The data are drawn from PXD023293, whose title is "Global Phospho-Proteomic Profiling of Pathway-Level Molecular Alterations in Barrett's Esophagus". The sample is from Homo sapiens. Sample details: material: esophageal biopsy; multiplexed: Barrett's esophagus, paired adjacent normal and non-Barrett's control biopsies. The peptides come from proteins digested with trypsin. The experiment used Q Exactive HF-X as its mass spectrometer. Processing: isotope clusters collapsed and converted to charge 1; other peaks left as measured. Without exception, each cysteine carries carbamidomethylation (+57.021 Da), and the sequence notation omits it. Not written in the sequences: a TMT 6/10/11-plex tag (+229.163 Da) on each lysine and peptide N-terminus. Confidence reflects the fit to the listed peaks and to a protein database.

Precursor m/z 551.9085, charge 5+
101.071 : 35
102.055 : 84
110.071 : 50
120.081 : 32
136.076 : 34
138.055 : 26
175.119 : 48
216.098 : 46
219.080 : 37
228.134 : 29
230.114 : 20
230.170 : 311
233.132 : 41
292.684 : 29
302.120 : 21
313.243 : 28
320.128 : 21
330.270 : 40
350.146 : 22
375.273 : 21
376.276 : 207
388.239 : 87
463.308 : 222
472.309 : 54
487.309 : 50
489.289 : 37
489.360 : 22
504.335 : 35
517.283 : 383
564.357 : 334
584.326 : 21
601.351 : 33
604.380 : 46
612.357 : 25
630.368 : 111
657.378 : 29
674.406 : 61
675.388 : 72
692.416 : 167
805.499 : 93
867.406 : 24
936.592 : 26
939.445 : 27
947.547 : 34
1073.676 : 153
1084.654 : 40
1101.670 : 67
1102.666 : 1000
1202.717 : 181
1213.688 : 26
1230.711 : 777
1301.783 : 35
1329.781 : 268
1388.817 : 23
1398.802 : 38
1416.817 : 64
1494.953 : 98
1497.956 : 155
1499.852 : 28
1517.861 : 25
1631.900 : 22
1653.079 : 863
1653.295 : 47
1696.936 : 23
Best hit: SAELNKEVSTNTAM[Oxidation]IQTSK
ID confidence: high, 99%
Close rivals: none in contention
Chemical formula: C108[13C]12H206N27[15N]3O40S
Theoretical neutral mass: 2754.5042 Da
Error: +0.7 ppm
Species: Homo sapiens
Precursor neutral mass: 2754.506 Da
Peaks accounted for: 101.07 -> imm Q, 102.06 -> imm E, 216.10 -> int. TN, 219.08 -> int. AM[Oxidation], 228.13 -> int. LN, 230.11 -> int. QT, 230.17 -> tag ion, 302.12 -> int. TAM[Oxidation]-H2O, 320.13 -> int. TAM[Oxidation], 376.28 -> y1, 388.24 -> b2, 463.31 -> y2, 472.31 -> int. NK, 487.31 -> int. KE, 489.29 -> a3, 517.28 -> b3, 564.36 -> y3, 601.35 -> int. NKE, 612.36 -> b4-H2O, 630.37 -> b4, 674.41 -> y4-H2O, 675.39 -> y4-NH3, 692.42 -> y4, 805.50 -> y5, 1073.68 -> a6, 1101.67 -> b6, 1202.72 -> a7, 1213.69 -> b7-NH3, 1230.71 -> b7, 1301.78 -> a8, 1329.78 -> b8, 1388.82 -> a9, 1398.80 -> b9-H2O, 1416.82 -> b9, 1499.85 -> b10-H2O, 1517.86 -> b10, 1631.90 -> b11